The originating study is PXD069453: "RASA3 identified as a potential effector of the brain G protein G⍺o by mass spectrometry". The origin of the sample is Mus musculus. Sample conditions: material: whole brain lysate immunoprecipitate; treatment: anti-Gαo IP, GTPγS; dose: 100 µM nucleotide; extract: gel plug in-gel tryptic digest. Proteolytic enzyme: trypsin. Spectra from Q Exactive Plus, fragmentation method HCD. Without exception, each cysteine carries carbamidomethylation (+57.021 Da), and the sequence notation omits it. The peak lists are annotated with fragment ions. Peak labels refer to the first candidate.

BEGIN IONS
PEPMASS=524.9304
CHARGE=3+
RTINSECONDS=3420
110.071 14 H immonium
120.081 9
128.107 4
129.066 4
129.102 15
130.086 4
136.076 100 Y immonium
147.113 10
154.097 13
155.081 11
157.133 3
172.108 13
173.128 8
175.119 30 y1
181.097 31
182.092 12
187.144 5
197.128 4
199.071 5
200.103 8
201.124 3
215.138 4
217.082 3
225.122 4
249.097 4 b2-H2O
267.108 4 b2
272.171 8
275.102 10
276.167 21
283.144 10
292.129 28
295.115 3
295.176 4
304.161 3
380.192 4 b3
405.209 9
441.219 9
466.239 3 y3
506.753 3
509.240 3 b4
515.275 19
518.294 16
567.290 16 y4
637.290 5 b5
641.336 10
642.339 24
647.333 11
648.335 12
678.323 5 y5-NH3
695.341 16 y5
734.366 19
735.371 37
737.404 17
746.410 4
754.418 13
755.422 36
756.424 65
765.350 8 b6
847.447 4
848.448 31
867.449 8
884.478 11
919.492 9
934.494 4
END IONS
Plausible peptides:
1) EHIEQQIQTYQR | 0.99
Modifications: none
Molecular formula: C67H105N21O23
Calculated monoisotopic mass: 1571.7692 Da
Precursor mass error: +0.1 ppm
Intensity explained: 25%
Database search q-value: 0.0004
Order not fixed by the main ion series: E1-H2, Y10-Q11